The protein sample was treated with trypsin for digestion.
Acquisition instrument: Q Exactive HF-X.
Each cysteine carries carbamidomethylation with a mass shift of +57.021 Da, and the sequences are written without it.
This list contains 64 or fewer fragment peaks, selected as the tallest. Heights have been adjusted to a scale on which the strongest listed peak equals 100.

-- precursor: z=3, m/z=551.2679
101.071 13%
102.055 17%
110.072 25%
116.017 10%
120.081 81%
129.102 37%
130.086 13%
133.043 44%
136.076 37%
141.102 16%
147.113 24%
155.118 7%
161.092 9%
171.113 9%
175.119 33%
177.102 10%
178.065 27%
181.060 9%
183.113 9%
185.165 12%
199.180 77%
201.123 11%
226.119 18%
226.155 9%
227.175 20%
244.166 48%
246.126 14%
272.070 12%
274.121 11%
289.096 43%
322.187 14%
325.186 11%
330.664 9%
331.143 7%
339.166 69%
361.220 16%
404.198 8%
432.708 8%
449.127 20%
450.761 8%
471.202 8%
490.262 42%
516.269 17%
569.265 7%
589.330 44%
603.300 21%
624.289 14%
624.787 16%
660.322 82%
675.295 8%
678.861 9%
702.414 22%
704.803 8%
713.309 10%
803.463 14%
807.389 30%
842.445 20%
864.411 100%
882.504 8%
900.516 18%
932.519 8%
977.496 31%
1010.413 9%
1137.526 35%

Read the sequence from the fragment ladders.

Precursor: m/z 551.2679; charge: 3+; neutral mass: 1650.782 Da.

y ladder (C-terminus first), start = water + proton (19.018):
y1 175.119: +156.101 = R
y2 322.187: +147.068 = F
y4 516.269: +194.082 = possibly G + H (order not shown)
y5 603.300: +87.031 = S
y6 660.322: +57.022 = G
y7 807.389: +147.067 = F
y8 864.411: +57.022 = G
y9 977.496: +113.085 = L/I
y10 1137.526: +160.030 = C(+57.02)
Last y ion to MH+: 514.26 = a gap (residues unknown)

The b ions, taken from the N-terminus, build up from a proton (1.007):
b2 227.175: +226.168 = perhaps L/I + L/I
b? 675.295: +448.120 = a gap (residues unknown)

Across the two ladders, b 227.175 to the complement of y 1137.526: 288.10 = possibly C(+57.02) + Q (order not shown)

Together the steps give <gap 226.168><gap 288.10>CLGFGS<gap 194.082>FR, with each open stretch written as its mass. Read L as L or I.

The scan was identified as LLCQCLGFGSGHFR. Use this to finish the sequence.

226.168 = LL (calculated 226.168)
288.10 = C[+57.0215]Q (calculated 288.089)
194.082 = GH (calculated 194.080)
The peptide's calculated mass is 1650.776 Da.

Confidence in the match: 99%
Peak annotations: 175.119 y1 +R; 322.187 y2 +F; 516.269 y4 +GH; 603.300 y5 +S; 660.322 y6 +G; 330.664 y6²⁺; 807.389 y7 +F; 404.198 y7²⁺; 864.411 y8 +G; 432.708 y8²⁺; 977.496 y9 +L; 1137.526 y10 +C; 569.265 y10²⁺; 713.309 y12²⁺ +CQ; 227.175 b2 +LL; 675.295 b5 +CQC; 624.289 y11-H2O²⁺; 624.787 y11-NH3²⁺; 704.803 y12-NH3²⁺; 199.180 a2; 171.113 int LG; 246.126 int LC-CO; 274.121 int LC; 289.096 int CQ; 331.143 int CLG; 449.127 int CQC; 101.071 imm. Q; 110.072 imm. H; 120.081 imm. F; 133.043 imm. C(cam)